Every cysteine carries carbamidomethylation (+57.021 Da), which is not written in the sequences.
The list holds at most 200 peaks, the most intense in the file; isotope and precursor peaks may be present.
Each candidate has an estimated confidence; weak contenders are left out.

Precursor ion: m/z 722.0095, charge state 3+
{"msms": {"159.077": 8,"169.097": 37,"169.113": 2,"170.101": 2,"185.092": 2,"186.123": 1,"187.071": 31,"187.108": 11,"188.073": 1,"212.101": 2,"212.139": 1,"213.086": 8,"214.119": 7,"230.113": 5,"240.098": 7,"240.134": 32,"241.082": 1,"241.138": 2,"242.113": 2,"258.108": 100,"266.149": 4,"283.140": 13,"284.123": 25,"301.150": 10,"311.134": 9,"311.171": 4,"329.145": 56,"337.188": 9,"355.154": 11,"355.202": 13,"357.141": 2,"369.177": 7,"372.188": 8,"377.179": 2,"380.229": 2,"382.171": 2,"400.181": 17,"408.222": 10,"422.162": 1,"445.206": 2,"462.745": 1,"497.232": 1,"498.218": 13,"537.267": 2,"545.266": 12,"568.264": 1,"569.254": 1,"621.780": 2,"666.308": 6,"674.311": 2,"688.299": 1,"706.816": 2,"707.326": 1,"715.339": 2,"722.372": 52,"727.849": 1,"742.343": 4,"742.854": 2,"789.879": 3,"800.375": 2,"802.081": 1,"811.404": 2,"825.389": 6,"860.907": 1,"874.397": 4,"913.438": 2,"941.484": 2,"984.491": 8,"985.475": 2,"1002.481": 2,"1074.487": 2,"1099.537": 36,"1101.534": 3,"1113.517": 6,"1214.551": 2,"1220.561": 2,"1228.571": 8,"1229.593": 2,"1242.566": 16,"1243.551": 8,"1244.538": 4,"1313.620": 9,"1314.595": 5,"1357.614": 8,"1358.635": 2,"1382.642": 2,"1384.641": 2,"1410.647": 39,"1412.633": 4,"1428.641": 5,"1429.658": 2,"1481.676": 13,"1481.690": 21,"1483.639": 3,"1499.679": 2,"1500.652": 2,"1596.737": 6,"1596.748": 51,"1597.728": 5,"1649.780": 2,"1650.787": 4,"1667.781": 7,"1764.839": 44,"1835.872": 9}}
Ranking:
#1 ADAAAPAPAAEEPKAEEPAPAAP, carrying a sodium ion in place of a proton (+21.982 Da) at an undetermined site, 90%
Protein: 14-3-3 domain-containing protein (BJF96_g7438, A0A2J8BWQ1) | Location: 260-282 | Protein's organism: Verticillium dahliae | Precursor neutral mass: 2163.007 Da
Fragment annotation: 159.08 a2 | 169.10 y2-H2O | 170.10 y2-H2O iso1 | 187.07 b2 | 187.11 y2 | 188.07 b2 iso1 | 214.12 AAA internal | 230.11 a3 | 240.10 b3-H2O | 240.13 y3-H2O | 241.14 y3-H2O iso1 | 258.11 b3 | 266.15 PAP internal | 301.15 a4 | 311.13 b4-H2O | 311.17 AAAP internal | 329.15 b4 | 337.19 y4-H2O | 355.20 y4 | 369.18 PAAE internal | 372.19 a5 | 382.17 b5-H2O | 400.18 b5 | 408.22 PAPAA internal | 497.23 b6 | 498.22 PAAEE internal | 537.27 PAPAAE internal | 568.26 b7 | 674.31 y7 | 789.88 y16-H2O++ | 825.39 y17-H2O++ | 874.40 y9 | 984.49 y10-H2O | 985.48 y10-NH3 | 1002.48 y10 | 1099.54 y11 | 1228.57 y12 | 1357.61 y13 | 1410.65 y14-H2O | 1428.64 y14 | 1481.69 y15-H2O | 1499.68 y15 | 1596.75 y16 | 1649.78 y17-H2O | 1667.78 y17 | 1764.84 y18 | 1835.87 y19

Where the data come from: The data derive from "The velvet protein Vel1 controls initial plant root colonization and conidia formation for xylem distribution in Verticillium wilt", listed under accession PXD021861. Organism(s): Verticillium dahliae JR2. Recorded for this sample: strain: JR2; material: mycelium; medium: potato dextrose medium; time: 72 h growth; extract: GFP-Trap affinity pull-down. Proteins were proteolysed with trypsin. The spectra were recorded on Q Exactive HF. Processing: isotope clusters collapsed and converted to charge 1; other peaks left as measured.